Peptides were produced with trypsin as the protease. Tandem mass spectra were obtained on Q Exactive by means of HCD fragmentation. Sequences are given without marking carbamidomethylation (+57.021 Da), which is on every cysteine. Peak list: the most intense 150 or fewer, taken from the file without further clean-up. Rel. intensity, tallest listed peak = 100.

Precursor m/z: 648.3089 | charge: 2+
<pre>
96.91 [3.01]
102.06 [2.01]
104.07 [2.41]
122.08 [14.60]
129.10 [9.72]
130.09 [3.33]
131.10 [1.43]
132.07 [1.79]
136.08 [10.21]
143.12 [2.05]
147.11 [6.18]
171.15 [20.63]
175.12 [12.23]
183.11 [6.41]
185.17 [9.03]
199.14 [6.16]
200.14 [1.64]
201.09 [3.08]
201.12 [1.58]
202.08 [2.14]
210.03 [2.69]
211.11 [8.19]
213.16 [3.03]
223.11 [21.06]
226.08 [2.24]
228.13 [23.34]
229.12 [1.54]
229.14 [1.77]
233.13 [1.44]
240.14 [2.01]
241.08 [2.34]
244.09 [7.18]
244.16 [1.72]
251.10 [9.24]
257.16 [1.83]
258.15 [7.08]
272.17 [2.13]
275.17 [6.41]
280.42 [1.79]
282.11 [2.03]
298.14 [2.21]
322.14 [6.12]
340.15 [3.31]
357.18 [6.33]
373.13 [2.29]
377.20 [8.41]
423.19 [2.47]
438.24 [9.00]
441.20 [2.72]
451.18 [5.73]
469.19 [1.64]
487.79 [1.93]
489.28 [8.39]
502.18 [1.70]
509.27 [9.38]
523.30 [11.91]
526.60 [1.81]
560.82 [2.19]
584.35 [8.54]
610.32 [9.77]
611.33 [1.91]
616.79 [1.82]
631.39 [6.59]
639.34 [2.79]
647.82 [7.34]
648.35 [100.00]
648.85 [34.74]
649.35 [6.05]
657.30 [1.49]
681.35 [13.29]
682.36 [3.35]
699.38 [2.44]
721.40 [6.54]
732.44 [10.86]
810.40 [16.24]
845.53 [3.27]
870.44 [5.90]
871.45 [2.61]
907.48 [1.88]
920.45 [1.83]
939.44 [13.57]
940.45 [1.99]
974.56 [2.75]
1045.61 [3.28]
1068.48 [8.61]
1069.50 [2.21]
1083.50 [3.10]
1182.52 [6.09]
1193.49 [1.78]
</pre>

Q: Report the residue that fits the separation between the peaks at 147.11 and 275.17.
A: The gap comes to 128.06. The residue that fits is glutamine (Q), residue mass 128.06.

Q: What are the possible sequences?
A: INEEEATAYQK, probability 99%

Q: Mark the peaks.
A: 102.06 is imm(E), 129.10 is y_1-H2O+, 130.09 is y_1-NH3+, 136.08 is imm(Y), 147.11 is y_1+, 200.14 is a_2+, 211.11 is b_2-NH3+, 228.13 is b_2+, 229.14 is b_2+ 13C, 257.16 is y_2-H2O+, 258.15 is y_2-NH3+, 275.17 is y_2+, 340.15 is b_3-NH3+, 357.18 is b_3+, 438.24 is y_3+, 469.19 is b_4-NH3+, 509.27 is y_4+, 610.32 is y_5+, 611.33 is y_5+ 13C, 681.35 is y_6+, 682.36 is y_6+ 13C, 810.40 is y_7+, 939.44 is y_8+, 940.45 is y_8+ 13C, 1068.48 is y_9+, 1069.50 is y_9+ 13C, 1182.52 is y_10+

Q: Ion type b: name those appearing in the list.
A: b2 and b3.